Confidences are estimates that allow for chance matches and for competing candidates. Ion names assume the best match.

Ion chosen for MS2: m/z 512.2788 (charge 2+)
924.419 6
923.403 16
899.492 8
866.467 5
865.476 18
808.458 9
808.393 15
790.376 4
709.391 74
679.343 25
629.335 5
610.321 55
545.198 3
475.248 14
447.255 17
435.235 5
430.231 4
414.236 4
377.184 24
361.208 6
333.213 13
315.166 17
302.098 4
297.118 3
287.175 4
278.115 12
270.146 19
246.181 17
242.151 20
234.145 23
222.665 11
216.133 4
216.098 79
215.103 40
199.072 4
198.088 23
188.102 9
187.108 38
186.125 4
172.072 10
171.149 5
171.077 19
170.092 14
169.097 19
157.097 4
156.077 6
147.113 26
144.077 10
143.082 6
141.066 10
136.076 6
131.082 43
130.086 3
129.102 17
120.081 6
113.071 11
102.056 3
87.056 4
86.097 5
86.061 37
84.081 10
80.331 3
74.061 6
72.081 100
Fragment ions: 147.113 y1 +K, 234.145 y2 +S, 333.213 y3 +V, 447.255 y4 +N, 610.321 y5 +Y, 709.391 y6 +V, 808.458 y7 +V, 865.476 y8 +G, 216.098 b2 +(+57.02)-TG, 315.166 b3 +V, 414.236 b4 +V, 129.102 y1-H2O, 130.086 y1-NH3, 216.133 y2-H2O, 430.231 y4-NH3, 198.088 b2-H2O, 131.082 a1, 188.102 a2, 287.175 a3, 157.097 GV internal, 169.097 VS-H2O internal, 187.108 VS internal, 278.115 YN internal, 377.184 VYN internal, 72.081 imm(V), 74.061 imm(T), 84.081 imm(K-NH3), 87.056 imm(N), 136.076 imm(Y)
Best hit: (+57.02)-TGVVYNVSK [85%]
Chemical formula: C45H74N12O15
Calculated monoisotopic mass: 1022.5397 Da
Precursor mass error: +3.3 ppm
Backbone bonds with an ion: 8 of 8
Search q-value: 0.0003
Protein match: 60S ribosomal protein L21-A (BJF96_g8705, A0A2J8DQX4)
Taxon: Verticillium dahliae
Order not fixed by the main ion series: none

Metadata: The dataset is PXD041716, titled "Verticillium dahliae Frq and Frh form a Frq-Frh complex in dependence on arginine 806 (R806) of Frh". Derived from Verticillium dahliae JR2. The sample: strain: JR2; material: mycelium; medium: simulated xylem medium; time: 2 days; extract: GFP pull-down eluate. Protease for the digest: trypsin. Acquired on Q Exactive HF. Fragments with a clear isotope pattern were recalculated as singly charged ions.